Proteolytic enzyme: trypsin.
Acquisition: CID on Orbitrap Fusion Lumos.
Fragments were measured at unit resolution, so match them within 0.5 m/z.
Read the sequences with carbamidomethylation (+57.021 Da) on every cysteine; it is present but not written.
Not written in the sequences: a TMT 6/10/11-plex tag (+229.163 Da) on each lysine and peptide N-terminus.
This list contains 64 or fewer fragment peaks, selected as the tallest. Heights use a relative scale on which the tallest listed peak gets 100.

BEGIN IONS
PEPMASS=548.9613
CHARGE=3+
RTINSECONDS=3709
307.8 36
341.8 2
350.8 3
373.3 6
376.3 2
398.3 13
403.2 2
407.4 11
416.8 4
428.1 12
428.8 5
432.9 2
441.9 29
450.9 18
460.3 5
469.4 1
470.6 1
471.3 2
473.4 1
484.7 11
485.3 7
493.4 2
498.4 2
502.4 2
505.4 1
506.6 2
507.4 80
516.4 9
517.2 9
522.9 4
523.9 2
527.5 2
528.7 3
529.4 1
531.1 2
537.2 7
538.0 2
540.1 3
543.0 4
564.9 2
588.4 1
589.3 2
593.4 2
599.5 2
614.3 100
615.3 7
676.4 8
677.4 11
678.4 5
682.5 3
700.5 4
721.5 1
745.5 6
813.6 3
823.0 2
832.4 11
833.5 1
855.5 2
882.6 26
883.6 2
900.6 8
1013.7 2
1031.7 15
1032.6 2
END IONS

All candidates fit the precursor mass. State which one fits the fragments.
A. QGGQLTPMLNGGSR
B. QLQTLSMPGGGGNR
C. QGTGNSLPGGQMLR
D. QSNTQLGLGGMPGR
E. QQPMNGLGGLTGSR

Choice B (QLQTLSMPGGGGNR).

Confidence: confident
Identified fragments:
y5 460.3
y6 517.2
y7 614.3
y7++ 307.8
y8 745.5
y8++ 373.3
y9 832.4
y9++ 416.8
b3 599.5
b4 700.5
b5 813.6
b5++ 407.4
b6 900.6
b6++ 450.9
b7 1031.7
b7++ 516.4
b4-H2O 682.5
b6-H2O 882.6
b7-H2O++ 507.4
y7 13C 615.3
y9 13C 833.5
b7 13C 1032.6